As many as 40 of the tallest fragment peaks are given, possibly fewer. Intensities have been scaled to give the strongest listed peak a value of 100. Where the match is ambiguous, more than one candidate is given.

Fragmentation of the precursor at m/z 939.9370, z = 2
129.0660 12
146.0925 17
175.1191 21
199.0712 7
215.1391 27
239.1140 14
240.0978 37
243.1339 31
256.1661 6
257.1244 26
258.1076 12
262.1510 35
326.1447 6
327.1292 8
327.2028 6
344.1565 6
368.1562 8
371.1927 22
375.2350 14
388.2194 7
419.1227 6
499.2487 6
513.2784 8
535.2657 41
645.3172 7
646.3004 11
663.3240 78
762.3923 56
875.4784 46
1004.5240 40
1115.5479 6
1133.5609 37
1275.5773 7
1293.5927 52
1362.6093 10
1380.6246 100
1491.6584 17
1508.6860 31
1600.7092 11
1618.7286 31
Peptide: IEQQSC(cam)EELVQC(cam)ISR
Estimated confidence: 0.99
Next best: n/a
Bonds covered: 13 of 14
Residues the ladder does not order: I1-E2
Explained peaks:
175.1191	y1
262.1510	y2
375.2350	y3
535.2657	y4
663.3240	y5
762.3923	y6
875.4784	y7
1004.5240	y8
1133.5609	y9
1293.5927	y10
1380.6246	y11
1508.6860	y12
243.1339	b2
371.1927	b3
499.2487	b4
645.3172	y5-H2O
646.3004	y5-NH3
1115.5479	y9-H2O
1275.5773	y10-H2O
1362.6093	y11-H2O
1491.6584	y12-NH3
1618.7286	y13-H2O
1600.7092	b13-NH3
215.1391	a2
240.0978	EQ-H2O internal
257.1244	QQ internal
258.1076	EQ internal
326.1447	QQS-H2O internal
344.1565	QQS internal
419.1227	C(cam)EE internal

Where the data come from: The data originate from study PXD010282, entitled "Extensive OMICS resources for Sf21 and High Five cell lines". Organisms in this study: Spodoptera frugiperda and Trichoplusia ni. Recorded for this sample: strain: Sf21; material: cells; extract: tryptic peptides, high pH reversed-phase prefractionated; method: MaxQuant Andromeda peak list, HCD FTMS. Digested with trypsin. Peaks come from MaxQuant's processed lists, in which most multiply charged fragments are given as 1+.